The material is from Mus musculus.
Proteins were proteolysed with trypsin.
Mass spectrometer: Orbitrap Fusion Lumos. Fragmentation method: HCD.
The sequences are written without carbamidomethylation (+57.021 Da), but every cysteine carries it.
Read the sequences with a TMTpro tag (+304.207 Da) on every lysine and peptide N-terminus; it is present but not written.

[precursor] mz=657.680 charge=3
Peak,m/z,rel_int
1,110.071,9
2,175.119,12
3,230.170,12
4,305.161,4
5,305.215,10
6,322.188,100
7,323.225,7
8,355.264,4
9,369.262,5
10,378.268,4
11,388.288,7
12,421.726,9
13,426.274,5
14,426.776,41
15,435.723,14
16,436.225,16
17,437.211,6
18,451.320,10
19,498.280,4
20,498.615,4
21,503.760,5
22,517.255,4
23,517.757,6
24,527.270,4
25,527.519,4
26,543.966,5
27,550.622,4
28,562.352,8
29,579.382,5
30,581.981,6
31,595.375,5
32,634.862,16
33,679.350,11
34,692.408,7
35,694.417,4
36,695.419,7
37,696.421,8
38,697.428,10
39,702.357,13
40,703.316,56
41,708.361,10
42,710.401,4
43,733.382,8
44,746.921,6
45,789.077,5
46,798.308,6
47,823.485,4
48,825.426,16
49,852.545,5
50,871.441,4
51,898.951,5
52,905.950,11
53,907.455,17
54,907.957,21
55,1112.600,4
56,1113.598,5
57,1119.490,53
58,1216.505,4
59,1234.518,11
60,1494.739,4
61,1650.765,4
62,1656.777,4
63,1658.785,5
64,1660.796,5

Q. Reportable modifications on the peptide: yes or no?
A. Yes, as follows: deamidation on N2.

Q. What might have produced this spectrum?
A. KN(deam)GLMDHEDFR
Certainty: 0.99
Could also be: nothing close

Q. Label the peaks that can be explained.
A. [(175.119, "y1+"), (322.188, "y2+"), (437.211, "y3+"), (703.316, "y5+"), (1119.490, "y9+"), (1234.518, "y10+"), (369.262, "b1++"), (852.545, "b2+"), (426.776, "b2++"), (634.862, "b6++"), (825.426, "b9++"), (305.161, "y2-NH3+"), (1216.505, "y10-H2O+"), (110.071, "imm H"), (305.215, "cleaved tag")]

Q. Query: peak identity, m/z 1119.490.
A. m/z 1119.490 is due to y9+, that is, the last 9 residues (GLMDHEDFR), charge 1+.

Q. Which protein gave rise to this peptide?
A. Alpha-actinin-2 (Actn2, Q9JI91), residues 769 to 779.

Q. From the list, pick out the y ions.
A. y1, y2, y3, y5, y9 and y10.

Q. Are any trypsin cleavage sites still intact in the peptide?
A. 1 skipped, after K1.